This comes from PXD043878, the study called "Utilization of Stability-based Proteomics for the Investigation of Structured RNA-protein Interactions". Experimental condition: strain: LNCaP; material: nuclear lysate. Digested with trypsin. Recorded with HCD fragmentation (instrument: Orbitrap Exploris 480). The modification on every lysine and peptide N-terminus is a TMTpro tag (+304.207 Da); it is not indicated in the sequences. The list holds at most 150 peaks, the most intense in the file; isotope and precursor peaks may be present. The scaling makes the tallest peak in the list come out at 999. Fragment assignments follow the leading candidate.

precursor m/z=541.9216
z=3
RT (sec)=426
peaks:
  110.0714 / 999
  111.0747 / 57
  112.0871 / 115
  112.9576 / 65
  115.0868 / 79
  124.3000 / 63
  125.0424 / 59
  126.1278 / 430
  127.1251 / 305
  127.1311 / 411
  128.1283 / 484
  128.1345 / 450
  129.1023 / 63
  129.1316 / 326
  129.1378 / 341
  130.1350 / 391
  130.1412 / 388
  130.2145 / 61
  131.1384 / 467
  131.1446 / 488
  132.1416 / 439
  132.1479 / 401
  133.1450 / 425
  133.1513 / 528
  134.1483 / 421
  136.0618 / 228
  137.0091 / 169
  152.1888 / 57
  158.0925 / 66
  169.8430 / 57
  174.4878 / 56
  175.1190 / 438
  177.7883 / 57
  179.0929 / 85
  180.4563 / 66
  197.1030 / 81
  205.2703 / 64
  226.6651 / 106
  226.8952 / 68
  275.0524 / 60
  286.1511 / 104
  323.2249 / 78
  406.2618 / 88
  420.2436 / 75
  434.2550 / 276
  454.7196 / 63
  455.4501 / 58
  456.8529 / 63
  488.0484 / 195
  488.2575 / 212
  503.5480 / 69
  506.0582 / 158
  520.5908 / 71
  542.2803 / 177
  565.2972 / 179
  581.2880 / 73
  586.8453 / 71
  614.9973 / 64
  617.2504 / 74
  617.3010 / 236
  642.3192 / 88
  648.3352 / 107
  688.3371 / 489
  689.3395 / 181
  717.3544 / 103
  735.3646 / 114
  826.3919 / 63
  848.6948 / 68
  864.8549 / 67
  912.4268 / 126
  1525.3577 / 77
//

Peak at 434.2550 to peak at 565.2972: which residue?
That is a gap of 131.0422, so it matches methionine (M) (residue mass 131.0405).

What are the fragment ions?
y1 +R	175.1190
y4 +GQQ	488.2575
y5 +E	617.3010
y6 +A	688.3371
y8 +SH	912.4268
b1 +E	434.2550
b2 +M	565.2972
y1-NH3	158.0925
y2-NH3	286.1511
b3-CH4SO	648.3352
b4-CH4SO	735.3646
a1	406.2618
parent-CH4SO+++	520.5908
Imm-H	110.0714
Imm-R-NH3	112.0871
reporter ion	126.1278
reporter ion	127.1251
reporter ion	127.1311
reporter ion	128.1283
reporter ion	128.1345
reporter ion	129.1316
reporter ion	129.1378
reporter ion	130.1350
reporter ion	130.1412
reporter ion	131.1384
reporter ion	131.1446
reporter ion	132.1416
reporter ion	132.1479
reporter ion	133.1450
reporter ion	133.1513
reporter ion	134.1483
Imm-H 13C	111.0747
y6 13C	689.3395

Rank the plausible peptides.
EMM(+15.99)SHAEGQQR - 90% or EM(+15.99)MSHAEGQQR - 10%
The peaks do not settle the modification site.

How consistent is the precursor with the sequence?
From the calculated m/z, 541.9228, an error of -2.2 ppm follows.

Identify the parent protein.
Oxysterol-binding protein-related protein 11 (OSBPL11, Q9BXB4), residues 222 to 232.

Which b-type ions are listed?
b1 and b2.